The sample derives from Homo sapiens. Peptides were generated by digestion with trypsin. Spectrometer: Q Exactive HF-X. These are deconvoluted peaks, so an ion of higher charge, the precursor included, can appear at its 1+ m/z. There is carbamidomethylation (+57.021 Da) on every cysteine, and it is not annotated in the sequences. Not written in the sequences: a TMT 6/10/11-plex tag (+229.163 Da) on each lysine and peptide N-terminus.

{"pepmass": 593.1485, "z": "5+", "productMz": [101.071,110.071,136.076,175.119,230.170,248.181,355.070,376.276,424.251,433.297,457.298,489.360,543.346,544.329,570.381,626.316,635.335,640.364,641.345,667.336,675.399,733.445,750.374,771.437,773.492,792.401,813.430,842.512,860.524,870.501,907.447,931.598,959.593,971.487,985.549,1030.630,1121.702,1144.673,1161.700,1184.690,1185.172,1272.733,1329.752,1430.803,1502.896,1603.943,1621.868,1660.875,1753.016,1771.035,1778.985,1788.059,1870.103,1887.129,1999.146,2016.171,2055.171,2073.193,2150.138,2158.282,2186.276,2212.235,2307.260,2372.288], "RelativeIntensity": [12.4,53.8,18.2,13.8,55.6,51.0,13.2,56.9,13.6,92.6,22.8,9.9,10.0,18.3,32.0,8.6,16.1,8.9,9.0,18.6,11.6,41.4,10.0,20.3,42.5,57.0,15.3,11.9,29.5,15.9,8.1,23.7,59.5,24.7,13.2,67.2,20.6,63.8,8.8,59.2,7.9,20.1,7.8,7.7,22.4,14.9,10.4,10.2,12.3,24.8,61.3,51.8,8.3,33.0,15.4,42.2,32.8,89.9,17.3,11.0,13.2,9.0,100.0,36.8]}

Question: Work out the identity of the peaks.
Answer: Q immonium 101.071; cleaved tag 230.170; y1 376.276; y2 433.297; y3-H2O 543.346; y3-NH3 544.329; y4 675.399; b3 773.492; b4-H2O 842.512; b4 860.524; a5 931.598; b5 959.593; b6 1030.630; b7 1144.673; b8 1272.733; b9 1329.752; b10 1430.803; b11-NH3 1771.035; b11 1788.059; b12-NH3 1870.103; b12 1887.129; b13-NH3 1999.146; b13 2016.171; b14-H2O 2055.171; b14 2073.193; a15 2158.282; b15 2186.276

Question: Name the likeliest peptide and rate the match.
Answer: KADSVANQGTKVEGITNQGK
Probability correct: 99%

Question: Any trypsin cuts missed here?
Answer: The sequence shows 2: after K1 and K11.

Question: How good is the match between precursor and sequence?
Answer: The mass error is -0.2 ppm, as the calculated m/z is 593.1486.

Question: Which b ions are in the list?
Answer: b3, b4, b5, b6, b7, b8, b9, b10, b11, b12, b13, b14 and b15.